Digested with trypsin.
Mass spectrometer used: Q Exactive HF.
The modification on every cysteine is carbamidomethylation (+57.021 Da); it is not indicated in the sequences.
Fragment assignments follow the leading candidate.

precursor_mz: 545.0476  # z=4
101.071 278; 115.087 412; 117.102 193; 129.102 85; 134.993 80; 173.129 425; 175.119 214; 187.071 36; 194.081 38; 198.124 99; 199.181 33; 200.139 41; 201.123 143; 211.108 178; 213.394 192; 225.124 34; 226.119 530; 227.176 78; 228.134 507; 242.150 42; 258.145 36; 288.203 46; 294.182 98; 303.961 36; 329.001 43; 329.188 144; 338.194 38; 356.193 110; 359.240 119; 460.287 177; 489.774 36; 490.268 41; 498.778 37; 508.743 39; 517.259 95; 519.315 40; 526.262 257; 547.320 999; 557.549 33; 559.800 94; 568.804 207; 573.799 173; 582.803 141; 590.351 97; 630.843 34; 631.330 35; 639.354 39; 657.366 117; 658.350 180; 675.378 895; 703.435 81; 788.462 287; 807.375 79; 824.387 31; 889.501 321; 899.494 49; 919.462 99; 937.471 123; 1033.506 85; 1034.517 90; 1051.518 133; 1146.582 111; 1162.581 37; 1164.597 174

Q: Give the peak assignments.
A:
175.12 y1
288.20 y2
359.24 y3
460.29 y4
547.32 y5
675.38 y6
338.19 y6++
788.46 y7
228.13 b2
356.19 b3
1051.52 b10
526.26 b10++
1164.60 b11
582.80 b11++
631.33 b12++
657.37 y6-H2O
658.35 y6-NH3
329.19 y6-H2O++
899.49 y8-NH3
498.78 y9-NH3++
211.11 b2-NH3
1033.51 b10-H2O
517.26 b10-H2O++
1146.58 b11-H2O
573.80 b11-H2O++
200.14 a2
173.13 SL-CO internal
198.12 PQ-CO internal
201.12 SL internal
226.12 PQ internal
242.15 QI internal
258.15 GSL internal
101.07 Q immonium
1034.52 b10-H2O 13C

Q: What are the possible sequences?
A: VQQAELHTGSLPQIQSTALR (prob. 99%)